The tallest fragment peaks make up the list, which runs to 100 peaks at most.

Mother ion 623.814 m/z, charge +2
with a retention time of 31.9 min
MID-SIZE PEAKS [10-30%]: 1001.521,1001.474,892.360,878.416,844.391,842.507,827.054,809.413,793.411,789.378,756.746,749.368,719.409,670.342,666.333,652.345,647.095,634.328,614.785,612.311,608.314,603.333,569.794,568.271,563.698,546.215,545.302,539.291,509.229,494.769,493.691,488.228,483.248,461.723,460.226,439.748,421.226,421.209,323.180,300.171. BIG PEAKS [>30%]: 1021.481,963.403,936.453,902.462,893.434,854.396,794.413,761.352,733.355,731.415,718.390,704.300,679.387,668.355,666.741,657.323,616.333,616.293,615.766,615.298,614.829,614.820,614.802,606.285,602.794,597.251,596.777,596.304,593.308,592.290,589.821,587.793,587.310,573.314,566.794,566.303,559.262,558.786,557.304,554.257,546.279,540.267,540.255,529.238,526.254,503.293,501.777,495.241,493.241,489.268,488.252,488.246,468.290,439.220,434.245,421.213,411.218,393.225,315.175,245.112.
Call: DEQRPLDFAR
Conf.: 95%
PTMs: none
Molecular formula: C53H83N17O18
Calculated monoisotopic mass: 1245.6102 Da
Measured neutral mass: 1245.613 Da
Marked peaks: precursor-NH3++ at 615.298 | y9++ at 566.303 | b7 at 854.396 | y8++ at 501.777 | y3 at 393.225 | b4 at 529.238 | y6 at 718.390 | precursor-H2O++ at 614.802 | y9-H2O++ at 557.304 | b8 at 1001.474 | y5-H2O at 603.333

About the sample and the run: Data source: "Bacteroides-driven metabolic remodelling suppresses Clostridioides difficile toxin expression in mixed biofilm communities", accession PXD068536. The sample is from Phocaeicola dorei CL02T00C15. The study asks how Bacteroides species change Clostridioides difficile toxin expression in mixed biofilms. Proteomics compares Phocaeicola (Bacteroides) dorei biofilms grown alone with biofilms co-cultured with C. difficile, three biological replicates each. Recorded for this sample: strain: CL02T00C15; medium: SAB+ broth. Protease used: trypsin. What were the spectra measured on? timsTOF Pro.